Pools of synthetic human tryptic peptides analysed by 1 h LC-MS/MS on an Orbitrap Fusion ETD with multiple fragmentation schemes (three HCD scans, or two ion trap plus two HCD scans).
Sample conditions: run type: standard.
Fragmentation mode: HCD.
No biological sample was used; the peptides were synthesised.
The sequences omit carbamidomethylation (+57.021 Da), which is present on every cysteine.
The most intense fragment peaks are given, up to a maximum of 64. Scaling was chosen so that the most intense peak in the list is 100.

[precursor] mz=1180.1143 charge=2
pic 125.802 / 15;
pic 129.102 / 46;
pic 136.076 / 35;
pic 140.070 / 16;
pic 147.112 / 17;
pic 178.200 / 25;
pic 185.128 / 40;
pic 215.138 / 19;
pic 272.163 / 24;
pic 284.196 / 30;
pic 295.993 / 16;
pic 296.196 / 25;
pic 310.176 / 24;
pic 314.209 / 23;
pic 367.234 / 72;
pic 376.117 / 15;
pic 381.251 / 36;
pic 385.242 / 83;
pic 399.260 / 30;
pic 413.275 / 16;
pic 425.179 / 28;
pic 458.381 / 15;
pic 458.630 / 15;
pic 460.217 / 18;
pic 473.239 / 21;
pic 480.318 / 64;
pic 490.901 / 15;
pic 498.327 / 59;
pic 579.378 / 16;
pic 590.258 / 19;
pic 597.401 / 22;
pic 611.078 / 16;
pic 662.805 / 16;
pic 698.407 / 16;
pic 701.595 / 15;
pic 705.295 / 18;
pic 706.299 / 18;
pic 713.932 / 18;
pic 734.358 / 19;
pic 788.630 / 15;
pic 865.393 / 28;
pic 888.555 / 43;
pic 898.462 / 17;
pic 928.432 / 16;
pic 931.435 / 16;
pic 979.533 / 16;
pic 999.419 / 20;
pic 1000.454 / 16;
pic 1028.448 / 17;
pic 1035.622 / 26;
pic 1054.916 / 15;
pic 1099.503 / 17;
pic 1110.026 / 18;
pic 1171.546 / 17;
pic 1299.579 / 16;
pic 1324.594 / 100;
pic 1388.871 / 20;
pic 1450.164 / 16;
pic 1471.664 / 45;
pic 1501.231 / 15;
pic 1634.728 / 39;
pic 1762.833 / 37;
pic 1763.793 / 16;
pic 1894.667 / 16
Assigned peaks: 129.102 (y1-18) | 136.076 (Imm-Y) | 147.112 (y1) | 185.128 (b2) | 215.138 (internal-TL) | 284.196 (b3) | 296.196 (internal-VTL-18) | 310.176 (y2) | 314.209 (internal-VTL) | 367.234 (b4-18) | 385.242 (b4) | 413.275 (internal-VTLV) | 425.179 (internal-NFY) | 460.217 (internal-PQAY) | 473.239 (y3) | 480.318 (b5-18) | 498.327 (b5) | 579.378 (b6-18) | 597.401 (b6) | 662.805 (y10(2+)) | 734.358 (y5) | 865.393 (y6) | 888.555 (b8) | 931.435 (y14(2+)) | 1028.448 (y7) | 1035.622 (b9) | 1099.503 (y8) | 1324.594 (y10) | 1471.664 (y11) | 1634.728 (y12) | 1762.833 (y13)
Peptide call: LAVTLVKYFPQAYMNFYYK - 0.99
Modified residues: none
Calculated mass: 2358.2122 Da
Precursor error: +0.8 ppm
Bonds covered: 15 of 18